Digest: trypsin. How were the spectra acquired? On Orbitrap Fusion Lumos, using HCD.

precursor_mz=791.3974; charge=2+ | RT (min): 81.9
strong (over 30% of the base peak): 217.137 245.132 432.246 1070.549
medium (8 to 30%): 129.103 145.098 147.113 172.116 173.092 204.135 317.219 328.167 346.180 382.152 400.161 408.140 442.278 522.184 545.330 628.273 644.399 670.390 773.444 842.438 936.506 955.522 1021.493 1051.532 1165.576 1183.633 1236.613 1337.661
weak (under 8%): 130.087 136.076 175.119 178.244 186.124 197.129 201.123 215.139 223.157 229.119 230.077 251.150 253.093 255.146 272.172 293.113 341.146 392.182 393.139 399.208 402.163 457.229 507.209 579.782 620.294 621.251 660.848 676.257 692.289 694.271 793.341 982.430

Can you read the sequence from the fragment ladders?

A precursor at m/z 791.3974 with charge 2+ means a neutral mass of 1580.780 Da.

y series, read from the C-terminus, beginning at water plus a proton (19.018):
y1 147.113: +128.095 = K
y2 204.135: +57.022 = G
y3 317.219: +113.084 = L/I
y4 432.246: +115.027 = D
y5 545.330: +113.084 = L/I
y6 644.399: +99.069 = V
y7 773.444: +129.045 = E
y8 936.506: +163.062 = Y
y9 1051.532: +115.026 = D
y10 1165.576: +114.044 = N
y11 1236.613: +71.037 = A
y12 1337.661: +101.048 = T
The gap from the last y ion to the whole peptide (MH+) is 244.13, which corresponds to possibly F + P, or L/I + M

We read the b series from the N-terminus, starting from a proton (1.007):
b2 245.132: +244.125 = possibly F + P, or L/I + M
b3 346.180: +101.048 = T

Together the steps give [244.125 Da]TANDYEVLDLGK, with each open stretch written as its mass. L is written for L/I.

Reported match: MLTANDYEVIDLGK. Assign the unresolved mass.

ML accounts for the 244.125 gap (calc. 244.125).
Calculated mass 1580.776 Da; observed 1580.780 Da.

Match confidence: 0.99
Ions assigned:
- y1-H2O, 129.10
- y1-NH3, 130.09
- Y immonium, 136.08
- int(TA-CO), 145.10
- y1, 147.11
- int(TA), 173.09
- y2-H2O, 186.12
- int(LT-H2O), 197.13
- int(EV-CO), 201.12
- y2, 204.14
- int(LT), 215.14
- a2, 217.14
- int(EV), 229.12
- int(ND), 230.08
- b2, 245.13
- int(YE), 293.11
- y3, 317.22
- b3-H2O, 328.17
- b3, 346.18
- int(YEV), 392.18
- int(NDY), 393.14
- b4-H2O, 399.21
- int(TAND), 402.16
- int(DYE), 408.14
- y4, 432.25
- int(EVID), 457.23
- int(DYEV), 507.21
- int(NDYE), 522.18
- y5, 545.33
- b6-H2O, 628.27
- y6, 644.40
- y7, 773.44
- y8, 936.51
- y9, 1051.53
- y10, 1165.58
- y11, 1236.61
- y12, 1337.66